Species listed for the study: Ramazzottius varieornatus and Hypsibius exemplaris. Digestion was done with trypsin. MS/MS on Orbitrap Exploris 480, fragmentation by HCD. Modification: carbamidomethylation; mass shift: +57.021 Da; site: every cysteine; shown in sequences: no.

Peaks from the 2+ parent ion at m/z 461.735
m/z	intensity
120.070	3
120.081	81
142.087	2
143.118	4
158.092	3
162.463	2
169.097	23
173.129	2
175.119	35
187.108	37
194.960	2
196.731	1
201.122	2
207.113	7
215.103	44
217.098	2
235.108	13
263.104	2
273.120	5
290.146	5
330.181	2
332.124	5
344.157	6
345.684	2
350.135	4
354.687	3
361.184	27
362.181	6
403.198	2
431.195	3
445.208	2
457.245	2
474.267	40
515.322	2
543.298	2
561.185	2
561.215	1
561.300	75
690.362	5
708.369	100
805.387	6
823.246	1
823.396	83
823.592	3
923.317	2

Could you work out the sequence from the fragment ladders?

Precursor at m/z 461.735 and 2+, hence neutral mass 921.455 Da.

y series (read from the C-terminus; start 19.018, water plus a proton):
y1 175.119: +156.101 = R
y2 290.146: +115.027 = D
y3 361.184: +71.038 = A
y4 474.267: +113.083 = L/I
y5 561.300: +87.033 = S
y6 708.369: +147.069 = F
y7 823.396: +115.027 = D
From: last y ion; to: whole peptide (MH+); difference: 99.07 = V

The matched peptide is VDFSLADR, calculated mass 921.456 Da. Note that the steps do not separate L from I.

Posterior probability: 0.99
Ion assignments:
120.08 → imm(F)
158.09 → y1-NH3
173.13 → internal SL-CO
175.12 → y1
187.11 → a2
201.12 → internal SL
207.11 → internal FS-CO
215.10 → b2
217.10 → internal FS-H2O
235.11 → internal FS
263.10 → internal DF
273.12 → y2-NH3
290.15 → y2
332.12 → internal DFS-H2O
344.16 → b3-H2O
345.68 → y6-H2O++
350.14 → internal DFS
354.69 → y6++
361.18 → y3
403.20 → y7-H2O++
431.20 → b4-H2O
457.25 → y4-NH3
474.27 → y4
561.30 → y5
690.36 → y6-H2O
708.37 → y6
805.39 → y7-H2O
823.40 → y7